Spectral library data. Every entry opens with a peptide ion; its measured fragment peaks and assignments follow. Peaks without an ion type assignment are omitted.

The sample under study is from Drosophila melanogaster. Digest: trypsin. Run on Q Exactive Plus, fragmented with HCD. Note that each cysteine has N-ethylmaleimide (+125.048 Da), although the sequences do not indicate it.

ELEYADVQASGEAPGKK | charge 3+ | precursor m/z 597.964
	(129.102,65.67) <y1-H2O>
	(130.086,18.41) <y1-NH3>
	(136.076,100.00) <imm Y>
	(147.113,36.44) <y1>
	(207.113,39.37) <int. YA-CO>
	(215.139,73.91) <a2>
	(225.124,36.65) <b2-H2O>
	(228.135,11.75) <int. VQ>
	(235.108,18.94) <int. YA>
	(242.150,13.66) <y5-NH3^2>
	(243.134,15.38) <b2>
	(283.176,14.07) <int. PGK>
	(350.135,15.23) <int. YAD>
	(387.212,15.61) <y8^2>
	(429.282,46.58) <y4>
	(478.246,11.61) <y10-NH3^2>
	(500.318,11.79) <y5>
	(536.293,19.93) <y11^2>
	(593.806,28.93) <y12^2>
	(629.325,55.49) <y13^2>
	(686.383,26.74) <y7>
	(710.858,51.52) <y14^2>
	(773.416,45.51) <y8>
	(775.378,31.00) <y15^2>
	(844.454,58.73) <y9>
	(955.487,16.04) <y10-NH3>
	(972.511,28.69) <y10>
Estimated confidence: 0.99